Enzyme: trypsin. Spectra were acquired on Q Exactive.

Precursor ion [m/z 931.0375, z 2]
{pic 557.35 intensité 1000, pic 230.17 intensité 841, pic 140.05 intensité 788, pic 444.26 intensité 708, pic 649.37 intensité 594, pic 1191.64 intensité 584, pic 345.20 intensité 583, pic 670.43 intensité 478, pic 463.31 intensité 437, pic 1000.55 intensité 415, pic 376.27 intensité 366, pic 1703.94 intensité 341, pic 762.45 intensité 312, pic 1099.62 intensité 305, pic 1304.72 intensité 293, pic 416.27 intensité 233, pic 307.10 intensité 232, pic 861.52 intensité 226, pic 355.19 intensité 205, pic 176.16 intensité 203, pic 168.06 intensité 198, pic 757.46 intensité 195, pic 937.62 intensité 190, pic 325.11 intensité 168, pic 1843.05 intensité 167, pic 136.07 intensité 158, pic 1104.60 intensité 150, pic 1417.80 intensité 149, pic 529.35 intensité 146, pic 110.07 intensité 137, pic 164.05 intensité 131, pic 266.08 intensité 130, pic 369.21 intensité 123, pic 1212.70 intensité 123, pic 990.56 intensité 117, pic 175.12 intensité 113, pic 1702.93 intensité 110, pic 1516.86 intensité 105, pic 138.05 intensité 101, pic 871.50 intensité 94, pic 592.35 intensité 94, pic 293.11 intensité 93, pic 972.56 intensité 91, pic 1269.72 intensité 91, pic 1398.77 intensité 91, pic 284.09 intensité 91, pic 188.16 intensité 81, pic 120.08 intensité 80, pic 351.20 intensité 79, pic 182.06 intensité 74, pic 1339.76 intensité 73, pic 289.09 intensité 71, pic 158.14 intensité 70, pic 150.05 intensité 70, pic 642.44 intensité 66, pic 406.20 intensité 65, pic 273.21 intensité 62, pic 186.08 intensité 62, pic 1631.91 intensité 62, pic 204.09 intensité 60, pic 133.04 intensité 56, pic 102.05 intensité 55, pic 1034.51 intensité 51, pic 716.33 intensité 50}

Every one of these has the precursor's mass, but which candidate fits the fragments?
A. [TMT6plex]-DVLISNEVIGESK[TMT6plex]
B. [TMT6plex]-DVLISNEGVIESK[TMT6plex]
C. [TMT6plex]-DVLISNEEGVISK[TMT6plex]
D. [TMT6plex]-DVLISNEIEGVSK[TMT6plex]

(A)
Matching the b and y ions to the spectrum gives 23 for A, 19 for B, 17 for C and 17 for D.

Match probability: 0.99
Interpreted peaks: y1+ +K[TMT6plex] (376.27), y2+ +S (463.31), y3+ +E (592.35), y4+ +G (649.37), y5+ +I (762.45), y6+ +V (861.52), y7+ +E (990.56), y8+ +N (1104.60), y9+ +S (1191.64), y10+ +I (1304.72), y11+ +L (1417.80), y12+ +V (1516.86), b1+ +[TMT6plex]-D (345.20), b2+ +V (444.26), b3+ +L (557.35), b4+ +I (670.43), b5+ +S (757.46), b6+ +N (871.50), b7+ +E (1000.55), b8+ +V (1099.62), b9+ +I (1212.70), b10+ +G (1269.72), b11+ +E (1398.77), y7-H2O+ (972.56), a2+ (416.27), a3+ (529.35), a4+ (642.44), imm E (102.05), whole tag (230.17)